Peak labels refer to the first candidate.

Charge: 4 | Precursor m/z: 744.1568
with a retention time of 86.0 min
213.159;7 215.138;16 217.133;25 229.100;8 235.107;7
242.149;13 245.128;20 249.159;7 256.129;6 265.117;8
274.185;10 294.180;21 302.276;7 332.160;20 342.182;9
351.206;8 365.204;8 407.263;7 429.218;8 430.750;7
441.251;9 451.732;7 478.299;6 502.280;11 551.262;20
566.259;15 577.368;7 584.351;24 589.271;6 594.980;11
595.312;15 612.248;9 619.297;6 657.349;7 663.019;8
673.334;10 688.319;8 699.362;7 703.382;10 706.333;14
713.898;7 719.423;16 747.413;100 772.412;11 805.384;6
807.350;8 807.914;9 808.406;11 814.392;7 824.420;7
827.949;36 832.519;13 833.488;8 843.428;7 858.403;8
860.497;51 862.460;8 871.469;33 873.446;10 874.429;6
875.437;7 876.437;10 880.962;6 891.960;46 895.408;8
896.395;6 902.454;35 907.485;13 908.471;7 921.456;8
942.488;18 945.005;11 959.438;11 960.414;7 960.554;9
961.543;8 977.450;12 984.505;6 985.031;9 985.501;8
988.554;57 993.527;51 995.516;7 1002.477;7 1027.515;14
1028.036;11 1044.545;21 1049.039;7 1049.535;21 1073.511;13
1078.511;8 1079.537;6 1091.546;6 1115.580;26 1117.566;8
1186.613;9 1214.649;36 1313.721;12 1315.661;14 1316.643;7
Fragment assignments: y2 (294.180); y3 (407.263); y4 (478.299); y5 (577.368); y8 (907.485); y9 (1044.545); y10 (1115.580); y11 (1214.649); y12 (1313.721); y13^2+ (713.898); y15^2+ (827.949); y16^2+ (871.469); y17^2+ (945.005); y18^2+ (993.527); b5 (584.351); b6 (747.413); b7 (860.497); b7^2+ (430.750); b8 (988.554); y9-NH3 (1027.515); y16-H2O^2+ (862.460); y19-NH3^2+ (1049.039); y21-H2O^2+ (1186.613); b6-H2O^2+ (365.204); a8 (960.554); int LV (213.159); int LT (215.138); int PF-CO (217.133); int PM (229.100); int FS (235.107); int LQ (242.149); int PF (245.128); int TY (265.117); int PFS (332.160); int PML (342.182); int SPML (429.218); int PMLV (441.251); int PFSPML (673.334)
Peptide call: VRNLTYLQPFSPMLVVAHTNDVALFK (prob. 0.99)
Molecular formula: C138H217N35O36S; Monoisotopic mass: 2972.5946 Da; Backbone bonds with an ion: 17 of 25; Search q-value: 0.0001; Measured neutral mass: 2972.598 Da; Order not fixed by the main ion series: V1-T5, P12-M13, T19-D21, F25-K26

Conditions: Sample species: Ectocarpus siliculosus. Sample conditions: strain: Ec32; material: histones from isolated nuclei; extract: acid-extracted histones, SDS-PAGE gel band, protease digest. Enzymatic digestion was performed using trypsin. Data were collected with HCD fragmentation on Q Exactive HF-X.